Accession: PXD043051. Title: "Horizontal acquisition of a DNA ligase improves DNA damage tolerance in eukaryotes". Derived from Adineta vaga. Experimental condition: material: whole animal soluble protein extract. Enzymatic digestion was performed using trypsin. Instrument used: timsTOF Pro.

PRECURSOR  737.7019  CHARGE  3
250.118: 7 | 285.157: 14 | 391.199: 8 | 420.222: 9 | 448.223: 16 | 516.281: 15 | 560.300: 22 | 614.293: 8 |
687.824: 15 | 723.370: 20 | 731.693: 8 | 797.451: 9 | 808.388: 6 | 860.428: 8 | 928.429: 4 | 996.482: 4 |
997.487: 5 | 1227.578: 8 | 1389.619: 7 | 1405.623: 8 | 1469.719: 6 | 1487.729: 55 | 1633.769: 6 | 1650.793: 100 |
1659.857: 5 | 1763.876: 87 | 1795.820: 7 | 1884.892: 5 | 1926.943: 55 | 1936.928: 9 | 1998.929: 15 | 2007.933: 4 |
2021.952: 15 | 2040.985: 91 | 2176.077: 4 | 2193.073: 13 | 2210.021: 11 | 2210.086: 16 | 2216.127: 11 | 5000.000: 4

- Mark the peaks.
  m/z 560.300: y5
m/z 723.370: y6
m/z 860.428: y7
m/z 997.487: y8
m/z 1227.578: y10
m/z 614.293: y10 2+
m/z 687.824: y11 2+
m/z 1487.729: y12
m/z 1650.793: y13
m/z 1763.876: y14
m/z 1926.943: y15
m/z 2040.985: y16
m/z 285.157: b3
m/z 448.223: b4
m/z 1469.719: y12-H2O
m/z 1633.769: b13-H2O
m/z 420.222: a4
m/z 731.693: parent-H2O 3+
m/z 391.199: INY internal

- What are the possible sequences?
  1) GINYIYLFETHHYGQEVK [confident, 99%]

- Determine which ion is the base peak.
  At m/z 1650.793: y13, corresponding to the last 13 residues (YLFETHHYGQEVK), charge 1+.